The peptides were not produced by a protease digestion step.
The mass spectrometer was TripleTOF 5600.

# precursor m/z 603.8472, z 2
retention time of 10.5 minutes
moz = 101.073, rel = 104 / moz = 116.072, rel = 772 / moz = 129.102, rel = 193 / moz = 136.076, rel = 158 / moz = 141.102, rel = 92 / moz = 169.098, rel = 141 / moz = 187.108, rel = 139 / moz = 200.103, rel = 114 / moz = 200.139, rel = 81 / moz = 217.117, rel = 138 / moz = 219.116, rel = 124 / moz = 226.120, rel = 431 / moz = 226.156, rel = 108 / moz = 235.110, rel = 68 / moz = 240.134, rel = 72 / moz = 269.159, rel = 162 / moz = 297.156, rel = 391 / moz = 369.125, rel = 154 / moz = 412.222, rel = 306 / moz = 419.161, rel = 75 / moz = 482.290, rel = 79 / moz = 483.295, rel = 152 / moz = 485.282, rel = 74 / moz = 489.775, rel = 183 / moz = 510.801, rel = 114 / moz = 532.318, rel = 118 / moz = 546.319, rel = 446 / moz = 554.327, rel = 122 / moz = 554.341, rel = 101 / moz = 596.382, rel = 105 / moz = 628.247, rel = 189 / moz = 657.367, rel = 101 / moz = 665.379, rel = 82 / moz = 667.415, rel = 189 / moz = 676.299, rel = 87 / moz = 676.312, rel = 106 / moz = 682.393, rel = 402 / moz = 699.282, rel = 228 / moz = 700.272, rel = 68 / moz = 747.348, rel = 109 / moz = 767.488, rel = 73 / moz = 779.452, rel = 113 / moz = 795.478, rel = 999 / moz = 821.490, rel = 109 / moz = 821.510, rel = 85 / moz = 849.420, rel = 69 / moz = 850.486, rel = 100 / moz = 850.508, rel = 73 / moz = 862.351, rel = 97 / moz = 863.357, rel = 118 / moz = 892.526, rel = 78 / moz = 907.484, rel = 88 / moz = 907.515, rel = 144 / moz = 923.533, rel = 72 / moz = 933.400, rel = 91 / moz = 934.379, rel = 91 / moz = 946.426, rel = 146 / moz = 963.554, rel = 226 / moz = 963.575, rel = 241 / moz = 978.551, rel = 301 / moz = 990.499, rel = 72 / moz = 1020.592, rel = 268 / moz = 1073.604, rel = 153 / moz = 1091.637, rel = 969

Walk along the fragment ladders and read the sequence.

The 2+ precursor ion, m/z 603.8472, has neutral mass 1205.680 Da.

The y series is read from the C-terminus and starts from water plus a proton (19.018):
y1 116.072: +97.054 = P
y2 187.108: +71.036 = A
y 412.222: +225.114 = a gap, perhaps P + Q
Mass difference, last y ion to MH+: 794.47 = a stretch of undetermined residues

b ions, from the N-terminus, starting at a proton (1.007):
b 483.295: +482.288 = a stretch of undetermined residues
b 596.382: +113.087 = L/I
b 667.415: +71.033 = A
b 795.478: +128.063 = Q
b 892.526: +97.048 = P
b 963.554: +71.028 = A
b 1020.592: +57.038 = G
b 1091.637: +71.045 = A
From the final b ion to the whole peptide (MH+ minus water): 97.04 = P

That gives (482.288 Da)LAQPAGAP; these steps do not settle the rest. Each L may be isoleucine.

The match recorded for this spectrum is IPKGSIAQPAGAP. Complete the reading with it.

- IPKGS: calculated 482.285, observed 482.288
Calculated mass 1205.677 Da; observed 1205.680 Da.

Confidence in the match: 0.99
What each peak is: 116.072 [y1] | 187.108 [y2] | 412.222 [y5] | 483.295 [b5] | 596.382 [b6] | 667.415 [b7] | 795.478 [b8] | 892.526 [b9] | 963.554 [b10] | 482.290 [b10^2] | 1020.592 [b11] | 510.801 [b11^2] | 1091.637 [b12] | 546.319 [b12^2] | 169.098 [y2-H2O] | 226.120 [y3-H2O] | 297.156 [y4-H2O] | 978.551 [y11-H2O] | 489.775 [y11-H2O^2] | 1073.604 [b12-H2O] | 767.488 [a8] | 200.103 [internal AQ] | 226.156 [internal PK] | 101.073 [Q immonium]